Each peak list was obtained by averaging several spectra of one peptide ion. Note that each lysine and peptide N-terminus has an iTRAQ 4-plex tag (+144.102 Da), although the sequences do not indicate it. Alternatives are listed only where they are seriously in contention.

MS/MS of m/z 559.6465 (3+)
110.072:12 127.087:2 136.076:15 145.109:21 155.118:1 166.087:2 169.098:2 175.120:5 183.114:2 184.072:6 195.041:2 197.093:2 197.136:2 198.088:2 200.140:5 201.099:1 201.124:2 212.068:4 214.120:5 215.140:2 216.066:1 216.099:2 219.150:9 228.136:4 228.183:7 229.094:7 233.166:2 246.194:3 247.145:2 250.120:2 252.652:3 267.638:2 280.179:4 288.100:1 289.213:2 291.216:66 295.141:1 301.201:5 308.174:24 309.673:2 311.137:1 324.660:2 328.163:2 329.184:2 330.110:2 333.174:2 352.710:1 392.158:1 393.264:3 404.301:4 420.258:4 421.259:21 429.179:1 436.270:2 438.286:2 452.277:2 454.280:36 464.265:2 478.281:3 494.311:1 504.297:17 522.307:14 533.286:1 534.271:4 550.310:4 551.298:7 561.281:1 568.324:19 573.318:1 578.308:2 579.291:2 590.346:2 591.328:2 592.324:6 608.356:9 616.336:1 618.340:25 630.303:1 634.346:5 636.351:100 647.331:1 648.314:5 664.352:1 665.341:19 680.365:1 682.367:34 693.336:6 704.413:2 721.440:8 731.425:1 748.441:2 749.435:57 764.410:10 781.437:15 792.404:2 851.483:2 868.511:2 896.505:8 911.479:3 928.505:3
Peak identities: [(136.076, "Imm-Y"), (145.109, "intact tag"), (198.088, "internal-TN-18"), (200.140, "internal-NI-28"), (201.099, "internal-NN-28"), (214.120, "internal-VN"), (215.140, "internal-IT"), (216.099, "internal-TN"), (219.150, "internal-FV-28"), (228.136, "internal-NI"), (229.094, "internal-NN"), (247.145, "internal-FV"), (280.179, "a1"), (291.216, "y1"), (308.174, "b1"), (328.163, "internal-VNN"), (329.184, "internal-ITN"), (333.174, "y4-17^2+"), (392.158, "internal-NNY"), (393.264, "a2"), (421.259, "b2"), (436.270, "y2-18"), (454.280, "y2"), (494.311, "a3"), (504.297, "b3-18"), (522.307, "b3"), (550.310, "y3-18"), (551.298, "y3-17"), (568.324, "y3"), (608.356, "a4"), (618.340, "b4-18"), (636.351, "b4"), (664.352, "y4-18"), (665.341, "y4-17"), (682.367, "y4"), (721.440, "a5"), (731.425, "b5-18"), (749.435, "b5"), (764.410, "y5-17"), (781.437, "y5"), (868.511, "a6"), (896.505, "b6"), (911.479, "y6-17"), (928.505, "y6")]
Peptide candidates:
* YITNIFVNNYK: 99%
Molecular formula: C74[13C]6H121N17[15N]2O20
Calculated monoisotopic mass: 1675.9177 Da
Explained intensity: 80%
Order not shown by the fragments: none

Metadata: Organism: Plasmodium falciparum. Fragmented by HCD.